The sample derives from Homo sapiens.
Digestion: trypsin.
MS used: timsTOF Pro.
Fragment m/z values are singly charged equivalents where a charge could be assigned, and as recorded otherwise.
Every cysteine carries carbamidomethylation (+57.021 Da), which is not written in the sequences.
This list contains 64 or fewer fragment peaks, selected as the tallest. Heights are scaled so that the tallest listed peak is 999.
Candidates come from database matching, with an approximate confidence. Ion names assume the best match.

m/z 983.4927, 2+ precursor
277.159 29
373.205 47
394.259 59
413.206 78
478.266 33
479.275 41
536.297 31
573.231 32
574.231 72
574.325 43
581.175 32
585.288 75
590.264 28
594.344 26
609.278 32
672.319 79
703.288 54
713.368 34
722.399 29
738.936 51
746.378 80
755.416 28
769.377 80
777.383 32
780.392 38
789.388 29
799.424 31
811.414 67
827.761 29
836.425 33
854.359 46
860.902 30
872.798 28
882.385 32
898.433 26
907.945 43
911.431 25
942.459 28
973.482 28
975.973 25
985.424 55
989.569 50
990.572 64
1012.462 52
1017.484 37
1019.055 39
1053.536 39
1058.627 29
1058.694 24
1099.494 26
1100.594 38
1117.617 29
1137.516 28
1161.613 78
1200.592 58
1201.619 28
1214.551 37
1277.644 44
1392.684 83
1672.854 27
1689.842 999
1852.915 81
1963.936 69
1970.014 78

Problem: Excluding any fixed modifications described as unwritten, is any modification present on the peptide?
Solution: Yes, as follows: deamidation on N6.

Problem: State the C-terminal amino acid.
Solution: Residue: lysine (K).

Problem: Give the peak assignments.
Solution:
y15	1689.84
y12	1392.68
y16	1852.92
y13^2	746.38
b6-17	672.32
PTVN[+0.9840] internal	413.21
y9	989.57
y11	1277.64
b5	574.33
y10-17	1100.59
y4	478.27
y15-18^2	836.43
b2	277.16
y6	722.40
y10	1117.62
y15-17	1672.85

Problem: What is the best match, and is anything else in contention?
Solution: IYPTVN[+0.9840]CQPLGMISLMK - 99%

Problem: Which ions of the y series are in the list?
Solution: y4, y6, y9, y10, y11, y12, y13, y15 and y16.